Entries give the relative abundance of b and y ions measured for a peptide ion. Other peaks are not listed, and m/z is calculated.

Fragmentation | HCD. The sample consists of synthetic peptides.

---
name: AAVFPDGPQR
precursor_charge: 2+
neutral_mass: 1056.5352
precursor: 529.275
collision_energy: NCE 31
mz: [143.081,175.119,242.150,335.169,389.218,400.230,408.704,457.252,572.279,669.331,816.400,915.468]
rel: [110,70,540,400,40,20,290,320,80,1000,300,60]
ann: ["b2","y1","b3","y6^2","b4","y3","y7^2","y4","y5","y6","y7","y8"]

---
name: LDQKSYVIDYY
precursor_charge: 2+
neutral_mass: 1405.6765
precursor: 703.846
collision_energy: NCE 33
mz: [182.081,229.118,345.145,357.177,417.721,460.171,485.272,531.777,572.304,735.367,834.436,947.520,1062.547]
rel: [857,464,714,250,36,36,179,107,214,357,1000,214,643]
ann: ["y1","b2","y2","b3","b7^2","y3","b4","b9^2","b5","b6","b7","b8","b9"]

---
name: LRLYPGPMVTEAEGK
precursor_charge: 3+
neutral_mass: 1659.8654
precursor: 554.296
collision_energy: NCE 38
mz: [147.113,204.134,270.192,322.200,333.177,350.711,383.277,399.237,404.214,481.237,533.257,546.340,634.304,700.414,733.373,864.413,928.507,961.466,1018.487]
rel: [90,220,50,20,90,40,40,40,190,30,110,260,290,1000,190,90,130,20,20]
ann: ["y1","y2","b2","b5^2","y3","b6^2","b3","b7^2","y4","y9^2","y5","b4","y6","b6","y7","y8","b8","y9","y10"]

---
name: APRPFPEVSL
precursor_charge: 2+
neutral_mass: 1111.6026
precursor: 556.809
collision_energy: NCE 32
mz: [132.102,219.134,285.163,318.202,325.198,333.690,398.211,447.745,491.261,544.298,569.319,795.415,894.483,981.515]
rel: [150,450,10,20,60,50,90,30,30,20,290,1000,320,80]
ann: ["y1","y2","b5^2","y3","b3","b6^2","b7^2","b8^2","b9^2","y5","b5","b7","b8","b9"]

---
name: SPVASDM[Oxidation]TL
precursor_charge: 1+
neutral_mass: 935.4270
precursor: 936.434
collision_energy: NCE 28
mz: [185.092,233.150,284.160,355.198,380.185,442.230,495.212,557.257,582.244,653.281,704.292,752.349,805.340,849.402]
rel: [200,50,780,1000,290,490,130,930,310,590,620,100,530,180]
ann: ["b2","y2","b3","b4","y3","b5","y4","b6","y5","y6","b7","y7","b8","y8"]

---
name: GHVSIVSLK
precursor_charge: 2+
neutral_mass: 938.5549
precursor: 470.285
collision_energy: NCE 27
mz: [147.113,195.088,260.197,294.156,340.690,347.229,381.188,441.774,446.297,494.272,559.381,593.341,646.413,680.373,745.482,793.457]
rel: [150,1000,60,310,10,130,50,160,70,40,50,60,560,60,760,20]
ann: ["y1","b2","y2","b3","b7^2","y3","b4","y8^2","y4","b5","y5","b6","y6","b7","y7","b8"]